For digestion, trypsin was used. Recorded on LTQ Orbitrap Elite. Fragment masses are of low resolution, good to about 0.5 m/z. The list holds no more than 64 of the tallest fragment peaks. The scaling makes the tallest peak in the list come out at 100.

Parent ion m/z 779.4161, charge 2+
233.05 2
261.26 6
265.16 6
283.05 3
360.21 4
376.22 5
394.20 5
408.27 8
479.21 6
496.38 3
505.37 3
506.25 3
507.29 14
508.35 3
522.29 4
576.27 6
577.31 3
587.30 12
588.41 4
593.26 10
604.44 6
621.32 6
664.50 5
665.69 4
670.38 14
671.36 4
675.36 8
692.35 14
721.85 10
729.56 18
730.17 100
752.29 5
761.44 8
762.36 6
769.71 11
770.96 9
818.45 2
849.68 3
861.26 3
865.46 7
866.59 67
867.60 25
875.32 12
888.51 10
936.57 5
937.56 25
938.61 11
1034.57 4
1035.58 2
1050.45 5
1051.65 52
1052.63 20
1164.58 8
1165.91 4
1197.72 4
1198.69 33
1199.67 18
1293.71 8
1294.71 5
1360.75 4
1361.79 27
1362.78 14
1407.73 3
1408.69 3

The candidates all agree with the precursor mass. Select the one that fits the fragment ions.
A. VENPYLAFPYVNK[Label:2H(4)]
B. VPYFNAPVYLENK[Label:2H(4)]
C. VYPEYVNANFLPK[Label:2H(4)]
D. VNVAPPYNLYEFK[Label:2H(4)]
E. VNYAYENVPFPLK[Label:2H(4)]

B fits best.

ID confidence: confident, 99%
Ion assignments: y2 = 265.16 | b3 = 360.21 | y3 = 394.20 | a4 = 479.21 | b4 or y4 = 507.29 | a5 = 593.26 | b5-NH3 = 604.44 | b5 = 621.32 | y5 = 670.38 | y5 13C = 671.36 | b6-NH3 = 675.36 | b6 = 692.35 | y12(2+) = 730.17 | a7 = 761.44 | y7 = 866.59 | y7 13C = 867.60 | b8 = 888.51 | y8 = 937.56 | y8 13C = 938.61 | y9 = 1051.65 | y9 13C = 1052.63 | b10 = 1164.58 | y10 = 1198.69 | y10 13C = 1199.67 | b11 = 1293.71 | b11 13C = 1294.71 | y11 = 1361.79 | y11 13C = 1362.78 | b12 = 1407.73